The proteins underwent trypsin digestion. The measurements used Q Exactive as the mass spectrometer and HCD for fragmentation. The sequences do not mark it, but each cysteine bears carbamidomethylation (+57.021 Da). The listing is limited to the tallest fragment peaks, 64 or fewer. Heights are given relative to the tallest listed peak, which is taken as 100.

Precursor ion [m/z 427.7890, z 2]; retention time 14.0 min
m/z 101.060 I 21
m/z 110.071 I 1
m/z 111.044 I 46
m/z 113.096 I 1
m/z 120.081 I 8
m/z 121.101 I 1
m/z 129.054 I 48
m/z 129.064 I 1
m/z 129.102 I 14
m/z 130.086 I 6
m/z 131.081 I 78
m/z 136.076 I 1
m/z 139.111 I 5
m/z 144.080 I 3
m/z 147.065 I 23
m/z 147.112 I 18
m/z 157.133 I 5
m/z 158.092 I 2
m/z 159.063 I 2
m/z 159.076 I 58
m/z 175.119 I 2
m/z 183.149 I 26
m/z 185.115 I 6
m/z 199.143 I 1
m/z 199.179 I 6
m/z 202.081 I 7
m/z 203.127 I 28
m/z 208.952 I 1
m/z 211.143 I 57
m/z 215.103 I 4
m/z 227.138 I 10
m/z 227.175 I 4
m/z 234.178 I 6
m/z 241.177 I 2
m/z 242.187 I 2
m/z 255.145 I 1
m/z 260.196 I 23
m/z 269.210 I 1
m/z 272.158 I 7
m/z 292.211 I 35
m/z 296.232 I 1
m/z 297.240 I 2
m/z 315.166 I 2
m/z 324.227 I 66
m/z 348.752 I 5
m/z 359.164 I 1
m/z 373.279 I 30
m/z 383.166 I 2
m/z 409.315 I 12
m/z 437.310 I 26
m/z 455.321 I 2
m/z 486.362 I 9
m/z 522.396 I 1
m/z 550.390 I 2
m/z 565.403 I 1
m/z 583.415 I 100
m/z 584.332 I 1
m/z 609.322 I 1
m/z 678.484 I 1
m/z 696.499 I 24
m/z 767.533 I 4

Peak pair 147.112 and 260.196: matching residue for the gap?
Spacing 113.084 -> leucine or isoleucine (L/I), residue mass 113.084.

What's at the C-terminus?
Lysine, written K.

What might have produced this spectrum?
SALPIILK (99%)

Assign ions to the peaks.
147.112 = y1; 260.196 = y2; 373.279 = y3; 486.362 = y4; 583.415 = y5; 292.211 = y5^2; 696.499 = y6; 348.752 = y6^2; 767.533 = y7; 159.076 = b2; 272.158 = b3; 129.102 = y1-H2O; 130.086 = y1-NH3; 242.187 = y2-H2O; 131.081 = a2; 183.149 = internal LP-CO; 199.179 = internal II-CO; 211.143 = internal LP; 227.175 = internal II; 324.227 = internal LPI; 437.310 = internal LPII

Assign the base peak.
The identity of the m/z 583.415 peak is y5: the last 5 residues (PIILK), charge 1+.

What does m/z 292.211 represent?
At m/z 292.211: y5^2, corresponding to the last 5 residues (PIILK), charge 2+.